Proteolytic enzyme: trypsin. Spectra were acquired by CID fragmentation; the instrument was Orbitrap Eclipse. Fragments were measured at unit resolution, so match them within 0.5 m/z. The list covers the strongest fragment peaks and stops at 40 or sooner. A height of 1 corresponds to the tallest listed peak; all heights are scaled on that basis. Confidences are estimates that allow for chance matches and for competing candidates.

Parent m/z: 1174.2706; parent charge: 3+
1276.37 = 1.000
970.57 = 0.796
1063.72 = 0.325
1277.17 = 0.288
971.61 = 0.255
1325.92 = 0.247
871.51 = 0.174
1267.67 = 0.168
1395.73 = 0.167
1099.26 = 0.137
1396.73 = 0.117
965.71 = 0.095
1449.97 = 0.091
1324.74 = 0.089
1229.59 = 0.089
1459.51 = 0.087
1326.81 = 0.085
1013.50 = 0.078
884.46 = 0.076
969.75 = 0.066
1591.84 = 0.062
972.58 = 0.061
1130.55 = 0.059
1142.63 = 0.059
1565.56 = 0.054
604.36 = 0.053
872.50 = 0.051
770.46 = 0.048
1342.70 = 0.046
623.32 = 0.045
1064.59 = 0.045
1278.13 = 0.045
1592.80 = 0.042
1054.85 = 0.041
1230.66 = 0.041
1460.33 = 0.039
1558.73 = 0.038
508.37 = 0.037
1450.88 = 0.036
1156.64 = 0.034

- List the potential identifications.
  1) (tmtpro)-SPDPGIVPQEAPVGNSLSELSEENFDGK(tmtpro) | 99%

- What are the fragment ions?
  1276.37: y21++; 970.57: b7; 1063.72: y17++; 971.61: b7 isotope; 1325.92: y22++; 871.51: b6; 1395.73: b11; 1099.26: y18++; 1396.73: b11 isotope; 965.71: y15++; 1449.97: b25++; 1324.74: b10; 1229.59: y8; 1459.51: y25++; 1013.50: y6; 884.46: y5; 1591.84: b13; 1142.63: y7; 1565.56: y27++; 604.36: b3; 872.50: b6 isotope; 770.46: y4; 1342.70: y9; 623.32: y3; 1592.80: b13 isotope; 1230.66: y8 isotope; 1558.73: y11; 508.37: y2

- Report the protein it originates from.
  Protein transport protein Sec16A (SEC16A, O15027), residues 2022 to 2049.

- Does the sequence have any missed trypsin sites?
  There are none.